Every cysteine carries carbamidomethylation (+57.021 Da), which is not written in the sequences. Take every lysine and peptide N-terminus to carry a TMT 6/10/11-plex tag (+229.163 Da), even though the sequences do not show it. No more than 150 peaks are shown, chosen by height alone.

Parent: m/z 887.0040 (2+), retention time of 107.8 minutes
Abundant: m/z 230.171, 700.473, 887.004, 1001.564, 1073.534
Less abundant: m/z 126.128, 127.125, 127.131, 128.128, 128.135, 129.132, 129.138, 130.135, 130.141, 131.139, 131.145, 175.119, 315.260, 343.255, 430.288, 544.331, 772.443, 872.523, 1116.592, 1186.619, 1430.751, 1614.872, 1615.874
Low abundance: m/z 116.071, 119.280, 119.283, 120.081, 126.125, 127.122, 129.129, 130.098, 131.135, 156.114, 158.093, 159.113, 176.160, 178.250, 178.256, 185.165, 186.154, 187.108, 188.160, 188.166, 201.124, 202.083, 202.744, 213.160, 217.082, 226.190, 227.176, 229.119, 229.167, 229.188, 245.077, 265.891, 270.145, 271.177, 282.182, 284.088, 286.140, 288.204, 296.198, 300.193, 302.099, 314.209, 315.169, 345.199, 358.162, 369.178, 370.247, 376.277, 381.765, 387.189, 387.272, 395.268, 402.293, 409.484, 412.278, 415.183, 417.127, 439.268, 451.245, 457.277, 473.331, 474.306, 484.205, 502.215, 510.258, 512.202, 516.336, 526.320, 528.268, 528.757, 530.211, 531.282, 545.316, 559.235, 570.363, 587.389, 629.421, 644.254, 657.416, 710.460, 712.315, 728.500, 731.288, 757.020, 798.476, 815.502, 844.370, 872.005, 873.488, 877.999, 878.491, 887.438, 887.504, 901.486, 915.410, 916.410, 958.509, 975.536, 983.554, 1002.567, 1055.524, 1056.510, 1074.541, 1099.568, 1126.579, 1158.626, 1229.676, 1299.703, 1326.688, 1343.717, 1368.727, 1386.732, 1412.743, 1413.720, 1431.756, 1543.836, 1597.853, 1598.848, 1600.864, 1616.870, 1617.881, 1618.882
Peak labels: y1 +R 175.119, y2 +I 288.204, y3 +V 387.272, y4 +S 474.306, y5 +I 587.389, y6 +I 700.473, y7 +D 815.502, y8 +G 872.523, y9 +E 1001.564, y10 +D 1116.592, y11 +L 1229.676, y12 +N 1343.717, y13 +S 1430.751, b1 +L 343.255, b2 +S 430.288, b3 +N 544.331, b4 +L 657.416, b5 +D 772.443, b6 +E 901.486, b7 +G 958.509, b8 +D 1073.534, b9 +I 1186.619, b10 +I 1299.703, b11 +S 1386.732, y1-17 158.093, y2-17 271.177, y3-17 370.247, y4-17 457.277, y5-17 570.363, y7-17 798.476, y9-18 983.554, y10-17 1099.568, y12-17 1326.688, y13-18 1412.743, y13-17 1413.720, b2-18 412.278, b3-18 526.320, b8-18 1055.524, b8-17 1056.510, b11-18 1368.727, a1 315.260, a2 402.293, a3 516.336, a4 629.421, a6 873.488, a9 1158.626, p-18^2 877.999, p^2 887.004, int SV-28 159.113, int VI-28 185.165, int SV 187.108, int IS 201.124, int SN 202.083, int VI 213.160, int DE-28 217.082, int II 227.176, int LD 229.119, int DE 245.077, int ISV-18 282.182, int DEG-18 284.088, int GDI 286.140, int IIS-18 296.198, int ISV 300.193, int DEG 302.099, int IIS 314.209, int SNL 315.169, int LDE 358.162, int LDEG 415.183, int DEGD 417.127, intact tag 230.171, tag reporter 126.125, tag reporter 126.128, tag reporter 127.122, tag reporter 127.125, tag reporter 127.131, tag reporter 128.128, tag reporter 128.135, tag reporter 129.129, tag reporter 129.132, tag reporter 129.138, tag reporter 130.135, tag reporter 130.141, tag reporter 131.135, tag reporter 131.139, tag reporter 131.145, p^2 M+1 887.504, y9 M+1 1002.567, b8 M+1 1074.541, y13 M+1 1431.756
Putative peptide: LSNLDEGDIISVIR
Confidence: confident, 99%
Mods: only the fixed ones; Elemental formula: C74[13C]4H134N19[15N]O26; Error: +2.9 ppm; Matched intensity: 83%; Bond coverage: 13 of 13; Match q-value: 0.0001; Protein match: DEAD/DEAH box helicase domain protein (Dhaf_3073, B8G035); Residues: 710-723; Residues the ladder does not order: none

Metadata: This one is from Desulfitobacterium hafniense DCB-2. The sample: strain: DCB-2; material: cells; extract: OFF-Gel peptide fraction; fraction: 01. The digest was prepared with trypsin. Fragmentation by HCD; spectra measured on Orbitrap Fusion Lumos.